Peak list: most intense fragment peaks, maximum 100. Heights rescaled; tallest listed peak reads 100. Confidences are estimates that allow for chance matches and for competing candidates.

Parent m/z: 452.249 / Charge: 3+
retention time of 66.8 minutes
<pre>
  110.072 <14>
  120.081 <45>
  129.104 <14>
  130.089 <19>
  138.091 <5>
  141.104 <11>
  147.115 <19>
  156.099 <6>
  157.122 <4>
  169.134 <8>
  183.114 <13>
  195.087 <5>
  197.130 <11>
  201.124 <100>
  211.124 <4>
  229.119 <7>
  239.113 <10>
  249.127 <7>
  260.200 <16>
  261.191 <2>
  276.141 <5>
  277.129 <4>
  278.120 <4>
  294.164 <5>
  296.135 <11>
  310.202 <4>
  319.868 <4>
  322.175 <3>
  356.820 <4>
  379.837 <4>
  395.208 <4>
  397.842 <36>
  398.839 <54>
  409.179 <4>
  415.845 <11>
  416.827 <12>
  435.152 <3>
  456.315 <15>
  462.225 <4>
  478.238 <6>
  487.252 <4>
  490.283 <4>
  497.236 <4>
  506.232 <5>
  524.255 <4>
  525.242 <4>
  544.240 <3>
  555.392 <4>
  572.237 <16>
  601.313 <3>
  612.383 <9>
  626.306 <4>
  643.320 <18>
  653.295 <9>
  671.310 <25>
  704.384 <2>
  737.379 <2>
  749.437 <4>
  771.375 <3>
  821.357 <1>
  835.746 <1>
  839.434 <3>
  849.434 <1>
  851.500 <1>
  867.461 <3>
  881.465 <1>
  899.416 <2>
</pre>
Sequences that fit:
  DLFETHGVPVLK: confident, 99%
Modifications: none
Chemical formula: C63H99N15O18
Monoisotopic mass: 1353.7293 Da
Bond coverage: 6 of 11
Protein match: Succinate--CoA ligase [ADP-forming] subunit beta (sucC, Q8NMK7)
Observed mass: 1353.725 Da
Residues the ladder does not order: D1-L2, E4-G7, P9-V10
Labelled peaks: 110.072 -> imm H; 120.081 -> imm F; 129.104 -> y1-18; 130.089 -> y1-17; 147.115 -> y1; 201.124 -> a2; 229.119 -> b2; 260.200 -> y2; 296.135 -> int. THG; 395.208 -> int. THGV; 456.315 -> y4; 490.283 -> y9^2+; 555.392 -> y5; 899.416 -> b8

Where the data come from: Sample: Corynebacterium glutamicum ATCC 13032. Sample conditions: strain: ATCC 13032; genotype: wild type; material: cells; medium: glucose minimal medium; time: late exponential phase; treatment: regular iron; dose: 36 µM iron. Proteins were cut into peptides with trypsin. Source instrument: TripleTOF 6600.